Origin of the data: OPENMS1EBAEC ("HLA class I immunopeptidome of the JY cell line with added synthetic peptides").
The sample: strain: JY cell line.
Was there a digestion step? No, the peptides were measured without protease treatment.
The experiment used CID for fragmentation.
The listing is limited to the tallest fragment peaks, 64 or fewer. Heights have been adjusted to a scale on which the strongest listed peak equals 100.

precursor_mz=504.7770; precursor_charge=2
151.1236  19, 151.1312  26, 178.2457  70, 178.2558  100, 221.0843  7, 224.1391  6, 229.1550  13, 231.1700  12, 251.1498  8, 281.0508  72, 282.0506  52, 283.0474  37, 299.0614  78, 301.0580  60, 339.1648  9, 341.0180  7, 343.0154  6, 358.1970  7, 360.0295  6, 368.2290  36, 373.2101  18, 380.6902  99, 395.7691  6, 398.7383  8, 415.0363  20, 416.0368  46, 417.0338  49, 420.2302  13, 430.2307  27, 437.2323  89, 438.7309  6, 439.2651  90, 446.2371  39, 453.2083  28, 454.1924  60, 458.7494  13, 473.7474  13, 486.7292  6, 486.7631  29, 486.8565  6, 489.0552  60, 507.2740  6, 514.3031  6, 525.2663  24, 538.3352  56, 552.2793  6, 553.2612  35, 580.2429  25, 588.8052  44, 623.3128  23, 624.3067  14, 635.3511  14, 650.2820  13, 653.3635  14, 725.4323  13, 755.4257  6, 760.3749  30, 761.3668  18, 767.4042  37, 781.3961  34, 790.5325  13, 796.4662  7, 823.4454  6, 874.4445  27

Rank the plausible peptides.
* QLNDVAHLV (99%)

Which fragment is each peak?
m/z 380.6902: b7-H2O++
m/z 439.2651: y4
m/z 437.2323: b8-H2O++
m/z 454.1924: b4-NH3
m/z 538.3352: y5
m/z 446.2371: b8++
m/z 767.4042: y7
m/z 368.2290: y3
m/z 553.2612: b5-NH3
m/z 760.3749: b7-H2O
m/z 453.2083: b4-H2O
m/z 874.4445: b8-NH3
m/z 623.3128: b6-H2O
m/z 653.3635: y6
m/z 635.3511: y6-H2O
m/z 231.1700: y2
m/z 339.1648: b3-NH3
m/z 251.1498: internal HL
m/z 552.2793: b5-H2O
m/z 224.1391: b2-H2O

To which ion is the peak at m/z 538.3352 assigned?
m/z 538.3352 = y5; the last 5 residues (VAHLV), charge 1+.

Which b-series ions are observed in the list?
b8.

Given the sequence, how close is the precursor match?
A theoretical m/z of 504.7773 puts the error at -0.5 ppm.